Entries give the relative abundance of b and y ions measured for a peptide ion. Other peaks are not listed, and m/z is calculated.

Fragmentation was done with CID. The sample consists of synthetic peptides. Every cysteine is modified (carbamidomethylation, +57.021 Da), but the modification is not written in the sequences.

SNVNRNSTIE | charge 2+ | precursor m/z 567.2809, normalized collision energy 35
(202.082,110) <b2>
(261.145,310) <y2>
(301.151,60) <b3>
(362.192,60) <y3>
(415.194,40) <b4>
(437.212,130) <b8(2+)>
(449.224,50) <y4>
(466.743,190) <y8(2+)>
(493.754,999) <b9(2+)>
(523.765,20) <y9(2+)>
(571.295,20) <b5>
(685.338,100) <b6>
(719.368,70) <y6>
(772.370,150) <b7>
(833.411,230) <y7>
(873.417,629) <b8>
(932.480,100) <y8>
(986.501,440) <b9>

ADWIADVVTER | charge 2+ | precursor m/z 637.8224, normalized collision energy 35
(304.162,60) <y2>
(359.690,20) <y6(2+)>
(373.151,230) <b3>
(405.209,340) <y3>
(486.235,280) <b4>
(504.278,290) <y4>
(544.790,310) <y9(2+)>
(557.272,300) <b5>
(602.304,140) <y10(2+)>
(603.346,150) <y5>
(672.299,70) <b6>
(718.373,430) <y6>
(771.367,230) <b7>
(789.410,999) <y7>
(870.436,310) <b8>
(902.494,220) <y8>
(971.483,60) <b9>
(1088.573,20) <y9>
(1100.526,40) <b10>

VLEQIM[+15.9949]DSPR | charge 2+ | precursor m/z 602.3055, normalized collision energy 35
(175.119,40) <y1>
(213.160,260) <b2>
(272.172,500) <y2>
(311.137,30) <y5(2+)>
(342.202,300) <b3>
(359.204,480) <y3>
(367.679,130) <y6(2+)>
(431.708,230) <y7(2+)>
(470.261,170) <b4>
(474.231,559) <y4>
(496.229,799) <y8(2+)>
(552.771,430) <y9(2+)>
(583.345,340) <b5>
(621.266,949) <y5>
(730.380,180) <b6>
(734.350,589) <y6>
(845.407,370) <b7>
(862.409,799) <y7>
(932.439,300) <b8>
(991.451,999) <y8>
(1029.492,70) <b9>
(1104.535,20) <y9>

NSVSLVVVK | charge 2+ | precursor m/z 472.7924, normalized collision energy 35
(147.113,40) <y1>
(202.082,230) <b2>
(246.181,30) <y2>
(301.151,400) <b3>
(345.250,60) <y3>
(372.255,30) <y7(2+)>
(388.183,30) <b4>
(415.771,30) <y8(2+)>
(444.318,70) <y4>
(557.402,80) <y5>
(600.335,20) <b6>
(644.434,999) <y6>
(699.404,20) <b7>
(743.503,549) <y7>
(798.472,30) <b8>
(830.535,30) <y8>

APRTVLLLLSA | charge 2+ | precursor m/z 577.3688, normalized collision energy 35
(177.087,70) <y2>
(290.171,90) <y3>
(325.198,10) <b3>
(403.255,70) <y4>
(432.787,330) <b8(2+)>
(489.329,999) <b9(2+)>
(516.339,50) <y5>
(525.314,30) <b5>
(532.845,849) <b10(2+)>
(638.398,30) <b6>
(751.482,160) <b7>
(864.567,380) <b8>
(977.651,180) <b9>

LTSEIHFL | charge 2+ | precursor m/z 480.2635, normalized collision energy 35
(215.139,310) <b2>
(279.170,150) <y2>
(373.198,50) <y6(2+)>
(414.716,430) <b7(2+)>
(416.229,70) <y3>
(423.721,50) <y7(2+)>
(431.214,50) <b4>
(529.313,130) <y4>
(544.298,20) <b5>
(658.356,70) <y5>
(681.357,40) <b6>
(745.388,999) <y6>
(828.425,40) <b7>
(846.436,110) <y7>

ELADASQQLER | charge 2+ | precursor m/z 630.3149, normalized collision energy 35
(243.134,80) <b2>
(304.162,370) <y2>
(314.171,60) <b3>
(416.220,20) <y7(2+)>
(417.246,370) <y3>
(429.198,80) <b4>
(473.733,90) <y8(2+)>
(500.235,200) <b5>
(509.252,240) <y9(2+)>
(545.304,420) <y4>
(565.794,20) <y10(2+)>
(587.267,70) <b6>
(673.363,450) <y5>
(715.326,80) <b7>
(760.395,999) <y6>
(831.432,400) <y7>
(843.384,90) <b8>
(946.459,390) <y8>
(956.468,140) <b9>
(1017.496,330) <y9>
(1085.511,130) <b10>

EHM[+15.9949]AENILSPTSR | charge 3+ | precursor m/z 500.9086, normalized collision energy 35
(230.629,120) <y4(2+)>
(274.145,110) <y5(2+)>
(330.687,180) <y6(2+)>
(363.199,30) <y3>
(364.637,20) <b6(2+)>
(387.229,10) <y7(2+)>
(421.179,629) <b7(2+)>
(444.251,20) <y8(2+)>
(460.251,460) <y4>
(477.721,999) <b8(2+)>
(521.237,360) <b9(2+)>
(547.283,929) <y5>
(614.224,20) <b5>
(620.287,20) <b11(2+)>
(660.367,460) <y6>
(728.267,40) <b6>
(841.351,190) <b7>
(954.435,60) <b8>
(1041.467,20) <b9>

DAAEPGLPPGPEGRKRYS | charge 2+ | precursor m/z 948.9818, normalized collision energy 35
(553.309,20) <y4>
(622.331,100) <y11(2+)>
(654.309,10) <b7>
(678.873,20) <y12(2+)>
(755.910,729) <y14(2+)>
(766.432,90) <y6>
(814.929,20) <b16(2+)>
(820.431,20) <y15(2+)>
(848.415,10) <b9>
(855.950,20) <y16(2+)>
(891.468,999) <y17(2+)>
(896.460,50) <b17(2+)>
(905.436,60) <b10>
(1146.601,10) <y10>
(1243.654,40) <y11>
(1344.654,10) <b14>

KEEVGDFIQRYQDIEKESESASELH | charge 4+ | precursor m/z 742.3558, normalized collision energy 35
(258.145,20) <b2>
(269.161,100) <y2>
(387.187,20) <b3>
(398.203,30) <y3>
(455.898,10) <b11(3+)>
(485.235,90) <y4>
(486.256,60) <b4>
(543.277,10) <b5>
(556.273,100) <y5>
(558.762,80) <y10(2+)>
(601.812,40) <b10(2+)>
(623.283,40) <y11(2+)>
(640.969,50) <y16(3+)>
(643.305,260) <y6>
(658.304,190) <b6>
(660.334,30) <b16(3+)>
(679.825,380) <y12(2+)>
(683.344,60) <b11(2+)>
(703.348,270) <b17(3+)>
(721.350,40) <y18(3+)>
(732.359,50) <b18(3+)>
(747.373,90) <b12(2+)>
(770.373,150) <y19(3+)>
(772.347,100) <y7>
(775.373,90) <b19(3+)>
(801.368,10) <y14(2+)>
(805.373,719) <b7>
(808.715,30) <y20(3+)>
(827.722,190) <y21(3+)>
(828.063,150) <b21(3+)>
(857.073,30) <b22(3+)>
(859.379,280) <y8>
(860.745,210) <y22(3+)>
(861.428,579) <b14(2+)>
(882.900,60) <y15(2+)>
(900.087,509) <b23(3+)>
(903.759,539) <y23(3+)>
(918.457,80) <b8>
(925.950,779) <b15(2+)>
(937.782,320) <b24(3+)>
(946.774,999) <y24(3+)>
(960.950,70) <y16(2+)>
(988.422,190) <y9>
(989.997,180) <b16(2+)>
(1024.980,40) <y17(2+)>
(1046.515,50) <b9>
(1054.518,70) <b17(2+)>
(1081.522,20) <y18(2+)>
(1098.034,20) <b18(2+)>
(1116.517,50) <y10>
(1155.056,40) <y19(2+)>
(1162.556,30) <b19(2+)>
(1202.616,10) <b10>
(1206.072,30) <b20(2+)>
(1212.569,30) <y20(2+)>
(1241.080,10) <y21(2+)>
(1241.590,40) <b21(2+)>
(1245.559,20) <y11>
(1349.628,40) <b23(2+)>
(1365.680,20) <b11>

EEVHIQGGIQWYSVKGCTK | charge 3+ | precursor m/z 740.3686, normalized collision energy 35
(233.110,20) <y4(2+)>
(248.160,20) <y2>
(259.092,30) <b2>
(297.157,20) <y5(2+)>
(304.656,50) <b5(2+)>
(346.692,10) <y6(2+)>
(358.161,20) <b3>
(368.685,10) <b6(2+)>
(390.208,100) <y7(2+)>
(397.196,20) <b7(2+)>
(408.191,30) <y3>
(425.706,20) <b8(2+)>
(465.213,270) <y4>
(471.739,100) <y8(2+)>
(482.248,40) <b9(2+)>
(495.220,130) <b4>
(546.278,50) <b10(2+)>
(564.779,200) <y9(2+)>
(593.308,290) <y5>
(608.304,310) <b5>
(628.808,140) <y10(2+)>
(639.317,120) <b11(2+)>
(685.350,110) <y11(2+)>
(692.376,260) <y6>
(713.861,240) <y12(2+)>
(720.849,230) <b12(2+)>
(742.372,30) <y13(2+)>
(764.365,50) <b13(2+)>
(779.408,509) <y7>
(793.384,60) <b7>
(806.401,839) <y14(2+)>
(813.899,40) <b14(2+)>
(850.405,90) <b8>
(862.943,999) <y15(2+)>
(877.947,160) <b15(2+)>
(906.457,140) <b16(2+)>
(931.473,529) <y16(2+)>
(942.471,440) <y8>
(963.489,180) <b9>
(981.007,140) <y17(2+)>
(986.473,40) <b17(2+)>
(1036.997,120) <b18(2+)>
(1045.528,110) <y18(2+)>
(1091.548,180) <b10>
(1128.551,260) <y9>
(1256.609,40) <y10>
(1277.627,60) <b11>
(1440.691,30) <b12>
(1483.736,10) <y13>